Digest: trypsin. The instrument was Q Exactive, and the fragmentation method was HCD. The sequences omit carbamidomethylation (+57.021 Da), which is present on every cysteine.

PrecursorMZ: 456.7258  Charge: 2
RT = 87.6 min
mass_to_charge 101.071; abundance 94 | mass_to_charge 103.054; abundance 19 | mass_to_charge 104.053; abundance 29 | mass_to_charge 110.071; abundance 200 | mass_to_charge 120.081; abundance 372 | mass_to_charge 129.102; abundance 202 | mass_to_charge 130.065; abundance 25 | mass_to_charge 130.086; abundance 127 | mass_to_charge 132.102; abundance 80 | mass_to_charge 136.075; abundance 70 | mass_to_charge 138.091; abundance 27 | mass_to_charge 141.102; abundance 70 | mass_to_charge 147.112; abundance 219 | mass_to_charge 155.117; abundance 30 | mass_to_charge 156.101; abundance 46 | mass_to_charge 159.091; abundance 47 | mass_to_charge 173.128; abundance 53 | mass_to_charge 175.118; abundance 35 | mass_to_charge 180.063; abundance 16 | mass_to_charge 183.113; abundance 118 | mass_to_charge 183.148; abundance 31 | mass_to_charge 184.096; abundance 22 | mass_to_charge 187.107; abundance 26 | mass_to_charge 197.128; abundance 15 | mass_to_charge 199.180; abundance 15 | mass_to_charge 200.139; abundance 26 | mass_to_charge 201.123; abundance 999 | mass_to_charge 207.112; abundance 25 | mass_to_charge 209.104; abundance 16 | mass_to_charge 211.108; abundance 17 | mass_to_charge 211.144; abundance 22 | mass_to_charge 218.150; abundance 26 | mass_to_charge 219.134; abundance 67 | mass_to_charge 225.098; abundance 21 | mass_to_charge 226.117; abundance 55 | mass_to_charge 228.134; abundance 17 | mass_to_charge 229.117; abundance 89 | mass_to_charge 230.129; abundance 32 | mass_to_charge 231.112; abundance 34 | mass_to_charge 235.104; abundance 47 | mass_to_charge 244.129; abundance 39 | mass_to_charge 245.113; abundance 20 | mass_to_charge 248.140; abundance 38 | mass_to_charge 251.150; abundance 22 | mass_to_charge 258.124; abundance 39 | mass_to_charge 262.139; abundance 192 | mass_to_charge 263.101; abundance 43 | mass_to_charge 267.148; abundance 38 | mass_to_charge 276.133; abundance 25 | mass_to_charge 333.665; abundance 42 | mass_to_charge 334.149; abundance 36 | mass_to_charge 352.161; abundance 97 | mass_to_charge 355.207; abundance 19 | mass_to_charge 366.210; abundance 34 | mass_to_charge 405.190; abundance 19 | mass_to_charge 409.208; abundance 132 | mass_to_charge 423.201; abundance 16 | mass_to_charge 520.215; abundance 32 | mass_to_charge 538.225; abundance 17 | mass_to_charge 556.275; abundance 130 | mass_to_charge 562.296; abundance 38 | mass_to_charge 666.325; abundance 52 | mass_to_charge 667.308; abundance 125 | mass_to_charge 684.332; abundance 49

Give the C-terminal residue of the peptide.
Lysine (K).

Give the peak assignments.
y1 147.112, y2 262.139, y3 409.208, y4 556.275, y5 684.332, b2 229.117, y1-H2O 129.102, y1-NH3 130.086, y2-H2O 244.129, y2-NH3 245.113, y5-H2O 666.325, y5-NH3 667.308, y5-H2O++ 333.665, b2-H2O 211.108, a2 201.123, int(QF-CO) 248.140, int(FD) 263.101, int(QF) 276.133, int(QFF) 423.201, int(QFFD) 538.225, imm. Q 101.071, imm. F 120.081

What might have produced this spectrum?
DLQFFDK
Match confidence: 0.98
Other candidates: none in contention

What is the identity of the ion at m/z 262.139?
m/z 262.139 is assigned as y2, that is, the last 2 residues (DK), charge 1+.

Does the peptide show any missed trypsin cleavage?
None.